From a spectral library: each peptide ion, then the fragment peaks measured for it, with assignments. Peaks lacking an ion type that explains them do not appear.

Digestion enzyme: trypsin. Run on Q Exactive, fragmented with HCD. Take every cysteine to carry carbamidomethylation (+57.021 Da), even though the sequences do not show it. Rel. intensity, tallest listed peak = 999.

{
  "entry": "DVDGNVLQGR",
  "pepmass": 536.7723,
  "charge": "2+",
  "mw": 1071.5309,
  "ms2": [[84.045, 46, "Imm-Q-NH3"], [86.097, 265, "Imm-L/I"], [87.056, 81, "Imm-N"], [88.040, 80, "a1"], [101.071, 68, "Imm-Q"], [175.119, 107, "y1"], [187.108, 999, "a2"], [215.102, 235, "b2"], [232.141, 121, "y2"], [242.150, 57, "internal LQ"], [287.098, 65, "internal DGN"], [330.129, 50, "b3"], [360.198, 137, "y3"], [386.166, 31, "internal VDGN"], [473.283, 343, "y4"], [501.189, 35, "b5"], [572.351, 132, "y5"], [600.259, 38, "b6"], [686.397, 63, "y6"], [743.415, 209, "y7"], [858.441, 501, "y8"]]
}
Conf.: high

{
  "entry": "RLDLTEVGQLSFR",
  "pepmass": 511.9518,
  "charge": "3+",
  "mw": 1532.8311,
  "ms2": [[120.081, 347, "Imm-F"], [175.119, 355, "y1"], [385.217, 143, "b3"], [409.219, 397, "y3"], [498.303, 132, "b4"], [522.302, 389, "y4"], [581.343, 182, "b5-H2O"], [599.352, 128, "b5"], [650.360, 186, "y5"], [689.372, 907, "y12++"], [707.383, 785, "y6"], [728.392, 999, "b6"], [788.440, 308, "y7-H2O"], [806.448, 158, "y7"], [827.457, 194, "b7"]]
}
Conf.: high